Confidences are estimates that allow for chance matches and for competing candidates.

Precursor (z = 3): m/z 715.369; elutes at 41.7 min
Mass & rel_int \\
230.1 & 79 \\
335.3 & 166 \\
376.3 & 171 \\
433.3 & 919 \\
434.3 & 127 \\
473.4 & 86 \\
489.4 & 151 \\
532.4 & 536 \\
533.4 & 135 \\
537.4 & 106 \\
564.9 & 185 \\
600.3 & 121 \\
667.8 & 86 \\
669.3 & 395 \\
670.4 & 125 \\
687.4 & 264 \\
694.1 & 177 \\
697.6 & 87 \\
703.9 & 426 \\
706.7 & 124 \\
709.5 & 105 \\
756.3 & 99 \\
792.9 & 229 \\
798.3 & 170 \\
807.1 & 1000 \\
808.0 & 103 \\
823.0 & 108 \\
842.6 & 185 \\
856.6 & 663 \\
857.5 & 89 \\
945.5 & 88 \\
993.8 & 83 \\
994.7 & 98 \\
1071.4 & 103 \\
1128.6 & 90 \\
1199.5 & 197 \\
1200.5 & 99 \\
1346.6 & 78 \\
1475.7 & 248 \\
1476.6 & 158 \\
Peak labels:
376.3  y1
433.3  y2
532.4  y3
798.3  y5
945.5  y6
473.4  y6++
537.4  y8++
756.3  b4
1071.4  b6
1128.6  b7
564.9  b7++
1199.5  b8
600.3  b8++
1346.6  b9
807.1  b11++
856.6  b12++
335.3  y4++ or b3++
669.3  b3 or y4
1475.7  b10 or y11
709.5  parent-H2O+++
434.3  y2 13C
533.4  y3 13C
1200.5  b8 13C
ID: (tmt)-EYFSWEGAFQ(deam)HVGK(tmt)
Est. probability: 95%
Modified residues: a TMT 6/10/11-plex tag on the N-terminus, deamidation on Q10 and a TMT 6/10/11-plex tag on K14
Theoretical neutral mass: 2143.0780 Da
Bond coverage: 8 of 13
Protein: Elongation factor 1-gamma (EEF1G, P26641)
Organism: Homo sapiens
Precursor neutral mass: 2143.085 Da
Stretches of unproven order: E1-S4, W5-E6, Q10-H11

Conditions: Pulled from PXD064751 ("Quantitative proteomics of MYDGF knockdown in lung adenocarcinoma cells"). organism=Homo sapiens. The protease used was trypsin. Setup: Orbitrap Fusion Lumos, CID. Fragment m/z values are accurate only to about 0.5.